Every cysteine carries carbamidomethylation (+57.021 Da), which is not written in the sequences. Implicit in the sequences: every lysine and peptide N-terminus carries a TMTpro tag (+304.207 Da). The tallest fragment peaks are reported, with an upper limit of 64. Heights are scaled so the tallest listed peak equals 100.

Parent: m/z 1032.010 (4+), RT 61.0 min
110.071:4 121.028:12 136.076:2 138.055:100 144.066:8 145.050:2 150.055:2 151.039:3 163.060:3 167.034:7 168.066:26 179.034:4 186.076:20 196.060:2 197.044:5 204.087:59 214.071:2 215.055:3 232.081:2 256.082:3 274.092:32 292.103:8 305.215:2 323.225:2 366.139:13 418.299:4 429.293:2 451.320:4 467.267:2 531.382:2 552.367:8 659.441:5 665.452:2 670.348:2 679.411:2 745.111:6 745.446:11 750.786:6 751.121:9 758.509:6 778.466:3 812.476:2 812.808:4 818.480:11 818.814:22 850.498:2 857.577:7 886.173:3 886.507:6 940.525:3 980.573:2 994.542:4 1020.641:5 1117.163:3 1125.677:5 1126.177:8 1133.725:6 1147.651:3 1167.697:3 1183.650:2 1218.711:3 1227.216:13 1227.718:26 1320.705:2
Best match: LLQVVYLHSNN(HexNAc3Hex6NeuAc1)ITK via the M+2 peak
Confidence in the match: 90%
Runners-up: none
Explained intensity: 81%
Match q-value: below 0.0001
From protein: Biglycan (BGN, P21810)
Protein's organism: Homo sapiens
Order not shown by the fragments: none
Ions assigned:
m/z 451.320: y1
m/z 552.367: y2
m/z 665.452: y3
m/z 980.573: y6
m/z 418.299: b1
m/z 531.382: b2
m/z 659.441: b3
m/z 758.509: b4
m/z 857.577: b5
m/z 1020.641: b6
m/z 1133.725: b7
m/z 679.411: b9(2+)
m/z 138.055: ox HexNAc fragment
m/z 144.066: ox HexNAc fragment
m/z 168.066: ox HexNAc-2H2O
m/z 186.076: ox HexNAc-H2O
m/z 204.087: ox HexNAc
m/z 274.092: ox NeuAc-H2O
m/z 292.103: ox NeuAc
m/z 366.139: ox HexHexNAc
m/z 750.786: Y0(3+)
m/z 818.480: Y1(3+)
m/z 886.173: Y2(3+)
m/z 1125.677: Y0(2+)
m/z 1227.216: Y1(2+)
m/z 110.071: imm(H)
m/z 136.076: imm(Y)
m/z 305.215: intact tag
m/z 751.121: Y0(3+) isotope
m/z 818.814: Y1(3+) isotope
m/z 886.507: Y2(3+) isotope
m/z 1126.177: Y0(2+) isotope
m/z 1227.718: Y1(2+) isotope

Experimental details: Source species: Homo sapiens. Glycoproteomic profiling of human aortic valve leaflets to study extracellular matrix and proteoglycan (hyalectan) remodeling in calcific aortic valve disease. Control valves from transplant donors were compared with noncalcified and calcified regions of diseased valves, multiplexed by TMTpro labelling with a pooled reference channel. The sample: material: aortic valve leaflet; extract: guanidine HCl extract, glycopeptide enriched (HILIC-Z); multiplexed groups: control valve, noncalcified and calcified regions of diseased valve, pooled reference. Peptides were produced with trypsin as the protease. Recorded with HCD fragmentation (instrument: Orbitrap Ascend).